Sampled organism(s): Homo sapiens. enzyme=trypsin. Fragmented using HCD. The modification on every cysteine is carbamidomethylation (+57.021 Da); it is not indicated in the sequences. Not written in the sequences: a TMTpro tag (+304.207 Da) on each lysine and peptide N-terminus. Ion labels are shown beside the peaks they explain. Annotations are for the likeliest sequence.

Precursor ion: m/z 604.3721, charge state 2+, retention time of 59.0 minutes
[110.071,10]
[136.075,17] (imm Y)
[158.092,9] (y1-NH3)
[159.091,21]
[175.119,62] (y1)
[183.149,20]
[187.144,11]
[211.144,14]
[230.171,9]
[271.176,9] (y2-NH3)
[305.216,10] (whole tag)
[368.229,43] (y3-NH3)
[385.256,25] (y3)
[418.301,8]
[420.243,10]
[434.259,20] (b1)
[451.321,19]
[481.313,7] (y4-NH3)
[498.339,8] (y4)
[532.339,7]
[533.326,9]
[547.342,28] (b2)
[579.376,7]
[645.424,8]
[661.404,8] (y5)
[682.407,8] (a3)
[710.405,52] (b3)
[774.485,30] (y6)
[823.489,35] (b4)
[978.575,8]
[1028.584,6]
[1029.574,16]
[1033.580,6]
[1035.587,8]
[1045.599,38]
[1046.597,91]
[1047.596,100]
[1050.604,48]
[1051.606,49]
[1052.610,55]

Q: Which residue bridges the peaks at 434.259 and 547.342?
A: With a residue mass of 113.084, leucine or isoleucine (L/I) matches the gap of 113.083.

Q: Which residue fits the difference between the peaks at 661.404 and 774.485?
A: The distance between the peaks is 113.081, which fits the residue mass of leucine or isoleucine (L/I), 113.084.

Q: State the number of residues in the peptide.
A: 7 residues long.

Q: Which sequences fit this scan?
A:
* EIYLPIR (prob. 99%)